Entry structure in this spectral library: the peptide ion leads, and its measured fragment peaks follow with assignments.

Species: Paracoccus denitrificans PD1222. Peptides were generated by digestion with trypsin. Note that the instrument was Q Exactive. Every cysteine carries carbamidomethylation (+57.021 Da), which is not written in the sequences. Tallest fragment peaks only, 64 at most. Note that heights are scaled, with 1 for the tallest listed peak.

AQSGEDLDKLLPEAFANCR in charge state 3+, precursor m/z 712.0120
147.113 | 0.06 / 166.050 | 0.11 / 175.120 | 0.12 [y1] / 183.077 | 0.27 [b2-NH3] /
183.112 | 0.04 / 199.108 | 0.14 [PE-CO internal] / 200.103 | 0.35 [b2] / 201.124 | 0.19 /
215.140 | 0.16 / 226.119 | 0.04 / 227.103 | 0.22 [PE internal] / 229.119 | 0.28 /
232.112 | 0.05 / 243.135 | 0.09 / 244.093 | 0.04 / 244.131 | 0.05 [DK internal] /
246.156 | 0.04 / 246.181 | 0.04 / 287.136 | 0.05 [b3] / 298.140 | 0.11 [PEA internal] /
342.204 | 0.07 / 357.215 | 0.03 [LDK internal] / 389.128 | 0.09 [SGED internal] / 445.206 | 0.04 [PEAF internal] /
449.192 | 0.07 [y3] / 457.229 | 0.04 / 482.720 | 0.27 [y8²⁺] / 515.267 | 0.06 /
520.230 | 0.21 [y4] / 617.246 | 0.05 / 642.307 | 0.08 / 667.300 | 0.21 [y5] /
670.389 | 0.72 / 738.335 | 0.33 [y6] / 745.328 | 0.05 / 771.392 | 0.04 /
783.471 | 0.03 / 788.423 | 0.04 / 816.341 | 0.04 [b8] / 840.514 | 0.19 /
858.423 | 0.13 / 867.379 | 0.18 [y7] / 873.431 | 0.04 / 884.463 | 0.04 /
944.442 | 0.05 [b9] / 947.430 | 0.04 / 947.984 | 0.04 / 951.524 | 0.04 /
964.432 | 1.00 [y8] / 967.973 | 0.13 [y17²⁺] / 969.461 | 0.04 / 971.506 | 0.14 /
972.523 | 0.04 / 1001.498 | 0.09 / 1039.499 | 0.05 [b10-H2O] / 1057.517 | 0.17 [b10] /
1077.516 | 0.15 [y9] / 1079.511 | 0.04 / 1083.580 | 0.17 / 1114.582 | 0.04 /
1170.608 | 0.10 [b11] / 1190.600 | 0.09 [y10] / 1196.661 | 0.04 / 1227.674 | 0.04
Match probability: 99%

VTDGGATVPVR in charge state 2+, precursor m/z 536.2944
84.045 | 0.08 / 84.082 | 0.09 / 86.097 | 1.00 / 87.056 | 0.02 /
101.072 | 0.15 / 102.056 | 0.02 / 110.072 | 0.09 / 125.107 | 0.04 /
128.107 | 0.11 / 129.103 | 0.08 / 130.087 | 0.04 / 131.118 | 0.12 /
136.076 | 0.12 / 142.123 | 0.14 / 147.113 | 0.07 / 149.045 | 0.04 /
152.107 | 0.06 / 155.119 | 0.02 / 167.056 | 0.15 / 169.133 | 0.05 /
173.129 | 0.33 [a2] / 175.119 | 0.09 [y1] / 187.144 | 0.35 / 197.129 | 0.10 /
201.124 | 0.17 [b2] / 215.140 | 0.14 / 217.082 | 0.03 / 223.064 | 0.04 /
225.123 | 0.05 / 230.077 | 0.04 [DGG internal] / 239.095 | 0.06 / 242.150 | 0.13 /
247.107 | 0.04 / 264.134 | 0.02 / 266.161 | 0.04 / 275.207 | 0.03 /
278.114 | 0.02 / 281.053 | 0.03 / 299.062 | 0.54 / 301.114 | 0.02 [DGGA internal] /
313.115 | 0.02 / 343.198 | 0.02 / 344.976 | 0.04 / 354.215 | 0.03 [y3-NH3] /
359.030 | 0.07 / 371.241 | 0.19 [y3] / 384.152 | 0.05 / 412.266 | 0.02 /
415.037 | 0.17 / 470.311 | 0.06 [y4] / 483.221 | 0.03 [b6-H2O] / 486.760 | 0.06 [y10²⁺] /
571.356 | 0.15 [y5] / 575.272 | 0.02 / 621.779 | 0.05 / 630.291 | 0.05 /
630.789 | 0.06 / 642.393 | 0.04 [y6] / 699.416 | 0.08 [y7] / 756.437 | 0.10 [y8] /
871.462 | 0.39 [y9] / 972.506 | 0.04 [y10] / 985.464 | 0.04 / 986.459 | 0.04
Match probability: 99%